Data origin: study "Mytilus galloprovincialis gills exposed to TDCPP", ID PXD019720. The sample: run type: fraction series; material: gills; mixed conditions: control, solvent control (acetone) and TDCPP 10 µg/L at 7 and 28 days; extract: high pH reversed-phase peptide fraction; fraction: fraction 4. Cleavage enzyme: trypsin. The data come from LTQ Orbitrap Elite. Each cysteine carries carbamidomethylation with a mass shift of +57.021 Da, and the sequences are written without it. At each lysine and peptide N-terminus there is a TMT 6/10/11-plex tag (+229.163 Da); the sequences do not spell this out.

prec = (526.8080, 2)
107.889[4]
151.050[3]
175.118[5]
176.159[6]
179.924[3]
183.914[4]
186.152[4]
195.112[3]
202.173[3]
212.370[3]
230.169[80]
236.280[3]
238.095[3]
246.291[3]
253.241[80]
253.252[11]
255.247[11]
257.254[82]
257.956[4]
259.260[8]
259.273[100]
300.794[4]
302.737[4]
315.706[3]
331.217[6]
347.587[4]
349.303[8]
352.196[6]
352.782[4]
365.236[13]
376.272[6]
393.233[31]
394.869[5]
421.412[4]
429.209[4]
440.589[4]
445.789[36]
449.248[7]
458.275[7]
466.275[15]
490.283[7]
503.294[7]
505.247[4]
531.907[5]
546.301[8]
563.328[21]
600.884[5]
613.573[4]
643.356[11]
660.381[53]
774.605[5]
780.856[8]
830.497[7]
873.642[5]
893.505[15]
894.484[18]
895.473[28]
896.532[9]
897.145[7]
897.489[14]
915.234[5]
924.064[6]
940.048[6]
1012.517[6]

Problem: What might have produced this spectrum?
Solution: YPPPPPR 0.90

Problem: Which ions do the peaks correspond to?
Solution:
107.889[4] ?
151.050[3] ?
175.118[5] y1
176.159[6] ?
179.924[3] ?
183.914[4] ?
186.152[4] ?
195.112[3] ?
202.173[3] ?
212.370[3] ?
230.169[80] whole tag
236.280[3] ?
238.095[3] ?
246.291[3] ?
253.241[80] ?
253.252[11] ?
255.247[11] ?
257.254[82] ?
257.956[4] ?
259.260[8] ?
259.273[100] ?
300.794[4] ?
302.737[4] ?
315.706[3] ?
331.217[6] ?
347.587[4] ?
349.303[8] ?
352.196[6] y3-NH3
352.782[4] ?
365.236[13] a1
376.272[6] ?
393.233[31] b1
394.869[5] ?
421.412[4] ?
429.209[4] ?
440.589[4] ?
445.789[36] ?
449.248[7] y4-NH3
458.275[7] ?
466.275[15] y4
490.283[7] b2
503.294[7] ?
505.247[4] ?
531.907[5] ?
546.301[8] y5-NH3
563.328[21] y5
600.884[5] ?
613.573[4] ?
643.356[11] y6-NH3
660.381[53] y6
774.605[5] ?
780.856[8] ?
830.497[7] ?
873.642[5] ?
893.505[15] ?
894.484[18] ?
895.473[28] ?
896.532[9] ?
897.145[7] ?
897.489[14] ?
915.234[5] ?
924.064[6] ?
940.048[6] ?
1012.517[6] ?

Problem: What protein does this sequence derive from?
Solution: RRM domain-containing protein (MGAL_10B020971, A0A8B6BZT7), residues 326 to 332.

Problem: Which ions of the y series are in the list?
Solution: y1, y4, y5 and y6.

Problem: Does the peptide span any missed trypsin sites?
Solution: There are none.

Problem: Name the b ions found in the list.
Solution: b1 and b2.